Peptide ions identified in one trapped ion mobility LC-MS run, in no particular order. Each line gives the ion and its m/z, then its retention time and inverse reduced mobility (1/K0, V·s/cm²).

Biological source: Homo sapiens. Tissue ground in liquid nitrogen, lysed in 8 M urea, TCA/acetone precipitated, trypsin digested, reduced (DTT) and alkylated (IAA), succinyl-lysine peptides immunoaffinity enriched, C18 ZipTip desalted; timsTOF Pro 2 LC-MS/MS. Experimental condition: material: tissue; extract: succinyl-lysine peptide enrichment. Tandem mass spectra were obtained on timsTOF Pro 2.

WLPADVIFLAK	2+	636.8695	56.6	0.924
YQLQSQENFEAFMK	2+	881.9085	40.3	1.088
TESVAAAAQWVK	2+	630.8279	29.1	0.926
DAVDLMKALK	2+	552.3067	35.4	0.886
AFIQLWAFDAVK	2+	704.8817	56.2	1.025
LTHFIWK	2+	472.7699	24.6	0.824
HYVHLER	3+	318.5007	5.8	0.705
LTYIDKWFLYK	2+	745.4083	45.5	1.051
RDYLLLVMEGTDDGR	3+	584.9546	43.6	0.859
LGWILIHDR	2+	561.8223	36.3	0.901
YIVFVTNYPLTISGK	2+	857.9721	51.3	1.119
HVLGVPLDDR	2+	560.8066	22.2	0.877
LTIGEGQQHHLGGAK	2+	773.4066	9.2	1.061
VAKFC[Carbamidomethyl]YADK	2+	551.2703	9.7	0.868
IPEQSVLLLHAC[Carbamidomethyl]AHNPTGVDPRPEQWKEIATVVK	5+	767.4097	41.8	1.031
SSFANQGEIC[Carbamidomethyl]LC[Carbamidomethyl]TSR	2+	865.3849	26.7	1.066
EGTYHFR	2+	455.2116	8.0	0.803
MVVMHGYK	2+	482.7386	10.8	0.855
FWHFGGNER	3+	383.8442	23.4	0.716
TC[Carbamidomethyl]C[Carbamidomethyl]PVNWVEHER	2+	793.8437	22.1	1.040
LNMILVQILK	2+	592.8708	54.6	0.918
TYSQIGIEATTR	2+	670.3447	21.5	0.948
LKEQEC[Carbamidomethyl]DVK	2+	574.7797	5.1	0.904
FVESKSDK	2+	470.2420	8.2	0.823
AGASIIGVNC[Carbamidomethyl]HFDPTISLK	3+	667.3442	41.9	0.894
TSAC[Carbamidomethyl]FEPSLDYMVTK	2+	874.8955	40.1	1.078
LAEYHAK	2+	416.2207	5.6	0.801
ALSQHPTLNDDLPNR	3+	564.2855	18.9	0.808
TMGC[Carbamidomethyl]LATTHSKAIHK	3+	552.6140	6.3	0.839
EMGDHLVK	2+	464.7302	8.5	0.814
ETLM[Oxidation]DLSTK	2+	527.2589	16.3	0.854
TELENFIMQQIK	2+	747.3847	49.8	1.014
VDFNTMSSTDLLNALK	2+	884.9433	52.7	1.136